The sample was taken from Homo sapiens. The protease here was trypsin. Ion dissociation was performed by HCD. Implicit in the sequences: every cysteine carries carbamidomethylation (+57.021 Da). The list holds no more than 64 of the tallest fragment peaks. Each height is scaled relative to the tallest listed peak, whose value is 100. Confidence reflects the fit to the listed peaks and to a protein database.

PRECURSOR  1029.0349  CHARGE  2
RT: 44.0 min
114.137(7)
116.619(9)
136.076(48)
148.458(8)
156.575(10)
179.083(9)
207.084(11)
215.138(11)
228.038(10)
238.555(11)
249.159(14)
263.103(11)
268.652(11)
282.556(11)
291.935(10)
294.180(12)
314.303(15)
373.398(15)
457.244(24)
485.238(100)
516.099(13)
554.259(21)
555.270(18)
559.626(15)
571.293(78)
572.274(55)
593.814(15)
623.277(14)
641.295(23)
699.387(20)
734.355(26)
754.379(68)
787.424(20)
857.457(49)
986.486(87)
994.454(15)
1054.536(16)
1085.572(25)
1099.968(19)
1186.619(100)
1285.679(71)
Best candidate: [Gln->pyro-Glu]-QPLYSSIVTVEASKPNGQR
Probability: 0.99
Error: -1.8 ppm
Cleavages seen: 9 of 18
From protein: Protocadherin-7 (PCDH7, O60245)
Residues: 945-963
Fragment annotation: 136.076 -> immonium Y, 294.180 -> a3, 457.244 -> a4, 485.238 -> b4, 554.259 -> b5-H2O, 571.293 -> y5, 572.274 -> b5, 593.814 -> y11^2, 641.295 -> b6-H2O, 699.387 -> y6, 754.379 -> b7-H2O, 857.457 -> y8, 986.486 -> y9, 1054.536 -> b10-NH3, 1085.572 -> y10, 1186.619 -> y11, 1285.679 -> y12